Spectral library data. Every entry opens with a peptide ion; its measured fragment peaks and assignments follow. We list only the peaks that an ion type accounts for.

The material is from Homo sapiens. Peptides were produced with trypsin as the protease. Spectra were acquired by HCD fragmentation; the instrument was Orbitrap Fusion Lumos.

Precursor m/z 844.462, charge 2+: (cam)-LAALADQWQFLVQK
143.117	69	a1
185.127	11	internal AL
214.154	67	a2
242.148	82	b2
244.091	10	internal DQ
275.169	32	y2
313.185	100	b3
374.238	14	y3
426.267	40	b4
487.321	14	y4
612.335	13	b6
634.390	18	y5
762.442	20	y6
948.529	23	y7
1076.586	17	y8
1191.608	36	y9
1201.585	12	b10
1262.647	66	y10
1375.730	30	y11
1446.762	46	y12
1447.765	47	y12 iso1
1517.810	16	y13
ID confidence: 85%